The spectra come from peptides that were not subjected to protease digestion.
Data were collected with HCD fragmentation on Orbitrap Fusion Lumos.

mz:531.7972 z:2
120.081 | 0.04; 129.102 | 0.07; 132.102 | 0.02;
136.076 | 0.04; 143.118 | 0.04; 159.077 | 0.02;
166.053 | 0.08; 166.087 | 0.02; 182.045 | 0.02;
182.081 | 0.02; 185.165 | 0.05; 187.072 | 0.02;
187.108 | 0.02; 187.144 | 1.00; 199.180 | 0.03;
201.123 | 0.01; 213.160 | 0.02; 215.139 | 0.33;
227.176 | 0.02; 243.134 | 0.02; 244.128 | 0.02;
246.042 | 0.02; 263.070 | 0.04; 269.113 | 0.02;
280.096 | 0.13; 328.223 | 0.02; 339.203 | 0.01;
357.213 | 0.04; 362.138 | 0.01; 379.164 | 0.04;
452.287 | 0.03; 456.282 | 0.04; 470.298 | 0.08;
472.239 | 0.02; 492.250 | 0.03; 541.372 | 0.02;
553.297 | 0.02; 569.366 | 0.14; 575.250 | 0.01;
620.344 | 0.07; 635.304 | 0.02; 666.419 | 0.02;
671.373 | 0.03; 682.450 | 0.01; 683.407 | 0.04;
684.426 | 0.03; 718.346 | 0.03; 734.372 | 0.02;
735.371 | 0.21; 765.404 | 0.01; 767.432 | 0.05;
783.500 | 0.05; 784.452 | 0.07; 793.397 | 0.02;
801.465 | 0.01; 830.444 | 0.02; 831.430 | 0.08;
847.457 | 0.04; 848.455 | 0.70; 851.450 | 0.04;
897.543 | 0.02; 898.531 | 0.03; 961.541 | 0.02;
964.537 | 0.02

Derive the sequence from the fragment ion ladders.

Precursor m/z 531.7972 at 2+ works out to 1061.580 Da neutral mass.

y ladder (C-terminus first), start = water + proton (19.018):
y1 166.053: +147.035 = M(+15.99)
y2 280.096: +114.043 = N
y3 379.164: +99.068 = V
y4 492.250: +113.086 = L/I
y5 620.344: +128.094 = K
y6 735.371: +115.027 = D
y7 848.455: +113.084 = L/I
y8 961.541: +113.086 = L/I
From the final y ion to the full peptide (MH+): 101.05 = T

b series, N-terminal residue first, counted from a proton (1.007):
b2 215.139: +214.132 = a gap, perhaps L/I + T
b3 328.223: +113.084 = L/I
b? 684.426: +356.203 = residues left unassigned
b? 783.500: +99.074 = V
b? 897.543: +114.043 = N
From: last b ion; to: whole peptide (MH+ - H2O); difference: 147.03 = M(+15.99)

TLLDKLVNM(ox), calculated mass 1061.579 Da, is the peptide that was matched. The steps do not tell L from I, so the letters chosen there are not shown by the ladders.

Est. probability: 99%
Peak identities:
mz,ion
166.053,y1
280.096,y2
379.164,y3
492.250,y4
620.344,y5
735.371,y6
848.455,y7
961.541,y8
215.139,b2
328.223,b3
684.426,b6
783.500,b7
897.543,b8
263.070,y2-17
362.138,y3-17
671.373,y6-64
718.346,y6-17
784.452,y7-64
830.444,y7-18
831.430,y7-17
666.419,b6-18
187.144,a2
185.165,internal LV-28
199.180,internal LL-28
213.160,internal LV
227.176,internal LL
244.128,internal DK
357.213,internal LDK
456.282,internal DKLV
470.298,internal LLDK